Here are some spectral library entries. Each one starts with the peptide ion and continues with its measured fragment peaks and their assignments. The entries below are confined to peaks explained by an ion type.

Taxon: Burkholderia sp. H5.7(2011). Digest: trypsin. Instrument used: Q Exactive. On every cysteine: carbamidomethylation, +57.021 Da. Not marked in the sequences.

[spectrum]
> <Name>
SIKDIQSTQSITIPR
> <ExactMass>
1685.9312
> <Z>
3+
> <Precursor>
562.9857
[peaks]
161.092: 0.04 ST-CO internal
171.076: 0.08 ST-H2O internal
173.128: 0.73 a2
175.119: 0.16 y1
187.144: 0.14 IT-CO internal
189.087: 0.05 ST internal
198.087: 0.09 QS-H2O internal
201.123: 0.24 b2
212.103: 0.04 TQ-H2O internal
215.139: 0.06 IT internal
216.098: 0.05 QS internal
230.114: 0.08 TQ internal
255.145: 0.27 y2-NH3
272.171: 0.43 y2
343.199: 0.08 b6²⁺
357.175: 0.04 DIQ internal
357.214: 0.05 IKD internal
385.256: 0.16 y3
398.738: 0.09 y7-H2O²⁺
444.246: 0.16 b4
485.273: 0.13 KDIQ internal
486.304: 1.00 y4
557.329: 0.15 b5
599.388: 0.35 y5
685.387: 0.14 b6
686.418: 0.90 y6
754.407: 0.07 b7-H2O
772.419: 0.04 b7
796.461: 0.05 y7-H2O
797.459: 0.13 y7-NH3
814.480: 0.32 y7
855.465: 0.05 b8-H2O
915.521: 0.04 y8
916.522: 0.04 y8 13C
Match confidence: high, 99%